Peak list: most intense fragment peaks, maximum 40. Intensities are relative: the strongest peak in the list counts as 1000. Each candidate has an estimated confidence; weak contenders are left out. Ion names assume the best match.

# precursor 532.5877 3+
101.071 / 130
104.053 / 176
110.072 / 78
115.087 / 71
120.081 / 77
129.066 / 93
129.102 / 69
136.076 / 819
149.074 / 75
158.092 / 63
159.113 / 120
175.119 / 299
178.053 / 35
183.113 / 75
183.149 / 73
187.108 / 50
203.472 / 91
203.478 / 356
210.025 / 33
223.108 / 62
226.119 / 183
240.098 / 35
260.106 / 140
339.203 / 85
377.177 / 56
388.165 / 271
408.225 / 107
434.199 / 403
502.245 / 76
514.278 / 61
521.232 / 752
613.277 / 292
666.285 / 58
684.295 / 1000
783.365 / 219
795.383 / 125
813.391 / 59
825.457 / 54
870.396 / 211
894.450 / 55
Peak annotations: {"y1 +R": 175.12, "y3 +SD": 377.18, "y4 +G": 434.20, "y5 +S": 521.23, "y6 +Y": 684.30, "y7 +V": 783.37, "y8 +S": 870.40, "b2 +MQ": 260.11, "b3 +Q": 388.17, "b5 +PQ": 613.28, "b7 +IS": 813.39, "y1-NH3": 158.09, "y6-H2O": 666.29, "b7-H2O": 795.38, "b8-H2O": 894.45, "int. SV-CO": 159.11, "int. SV": 187.11, "int. QP": 226.12, "int. PQI": 339.20, "imm Q": 101.07, "imm M": 104.05, "imm Y": 136.08}
Putative peptide: MQQPQISVYSGSDR
Reliability: 99%
Molecular formula: C66H106N20O24S
Intensity explained: 78%
Bond coverage: 10 of 13
Source protein: Polyhomeotic-like protein 3 (PHC3, Q8NDX5)
Residues: 31-44
Taxon: Homo sapiens
Measured neutral mass: 1594.741 Da

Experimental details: The sample was taken from Homo sapiens. Recorded for this sample: strain: U2OS; material: cells; method: Q Exactive HF; fraction: F2. Proteolytic enzyme: trypsin. Fragmentation type: HCD.